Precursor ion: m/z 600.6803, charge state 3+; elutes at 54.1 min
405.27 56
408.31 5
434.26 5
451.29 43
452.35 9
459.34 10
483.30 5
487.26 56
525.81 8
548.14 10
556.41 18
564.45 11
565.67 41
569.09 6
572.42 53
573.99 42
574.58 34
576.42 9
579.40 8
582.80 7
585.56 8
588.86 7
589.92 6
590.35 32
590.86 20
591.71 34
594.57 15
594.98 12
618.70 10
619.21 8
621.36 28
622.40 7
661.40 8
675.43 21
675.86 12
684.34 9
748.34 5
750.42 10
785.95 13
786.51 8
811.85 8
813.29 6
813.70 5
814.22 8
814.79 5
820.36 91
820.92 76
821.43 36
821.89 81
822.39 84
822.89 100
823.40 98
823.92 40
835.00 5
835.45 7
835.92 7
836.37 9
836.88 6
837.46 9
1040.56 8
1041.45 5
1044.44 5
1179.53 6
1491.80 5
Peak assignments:
y1 451.29
y2 564.45
y3 621.36
y4 750.42
y10 2+ 684.34
b1 434.26
b7 2+ 525.81
b8 1179.53
b9 2+ 618.70
b10 2+ 675.43
b2-H2O 572.42
b2 or b8 2+ 590.35
prec-H2O 3+ 594.57
y1 iso1 452.35
y3 iso1 622.40
Leading candidate: [TMTpro]-ERGQGFAEGIK[TMTpro]
Conf.: near certain
Mods: a TMTpro tag on the N-terminus and a TMTpro tag on K11 | Formula: C67[13C]14H132N18[15N]4O23 | Matched intensity: 19% | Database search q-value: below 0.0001 | Protein match: Ribose ABC transport system, permease protein RbsC (KY5_6279c, A0A291QIE5) | Organism: Streptomyces formicae | Residues whose order the peaks leave open: R2-A7

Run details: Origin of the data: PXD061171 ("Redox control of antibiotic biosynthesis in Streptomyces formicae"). In terms of species, the sample is from Streptomyces formicae. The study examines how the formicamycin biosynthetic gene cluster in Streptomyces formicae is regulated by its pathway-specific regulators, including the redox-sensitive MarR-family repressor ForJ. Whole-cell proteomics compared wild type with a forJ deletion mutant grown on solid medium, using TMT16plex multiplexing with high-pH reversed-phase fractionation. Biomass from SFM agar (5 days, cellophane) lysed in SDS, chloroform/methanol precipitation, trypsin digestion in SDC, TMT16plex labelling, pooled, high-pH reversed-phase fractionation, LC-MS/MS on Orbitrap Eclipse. Experimental condition: material: whole-cell biomass; medium: SFM agar; time: 5 days growth. Protein cleavage by trypsin. Instrument: Orbitrap Eclipse, CID. Expect fragment mass errors of up to 0.5 m/z.